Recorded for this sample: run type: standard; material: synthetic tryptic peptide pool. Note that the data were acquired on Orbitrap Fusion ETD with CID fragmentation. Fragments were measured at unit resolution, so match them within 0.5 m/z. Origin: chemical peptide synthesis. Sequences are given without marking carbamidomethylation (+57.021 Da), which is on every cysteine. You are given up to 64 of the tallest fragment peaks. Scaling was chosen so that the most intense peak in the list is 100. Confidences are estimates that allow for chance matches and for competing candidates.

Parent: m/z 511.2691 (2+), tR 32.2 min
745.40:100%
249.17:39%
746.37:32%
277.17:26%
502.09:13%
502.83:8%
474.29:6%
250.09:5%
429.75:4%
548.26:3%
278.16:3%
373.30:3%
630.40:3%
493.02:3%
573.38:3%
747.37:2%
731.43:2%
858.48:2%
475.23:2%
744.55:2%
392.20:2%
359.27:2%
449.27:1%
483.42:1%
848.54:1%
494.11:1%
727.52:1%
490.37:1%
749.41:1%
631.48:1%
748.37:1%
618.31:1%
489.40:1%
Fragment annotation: y5 630.40 | y6 745.40 | y6^2 373.30 | b2 277.17 | b6 747.37 | a2 249.17 | y5 iso1 631.48 | y6 iso1 746.37 | b6 iso1 748.37
Peptide matches:
1. FEDKQVQK [near certain, 98%]
Chemical formula: C45H72N12O15; Theoretical neutral mass: 1020.5240 Da; Backbone bonds with an ion: 3 of 7; Order not fixed by the main ion series: F1-E2, K4-V6, Q7-K8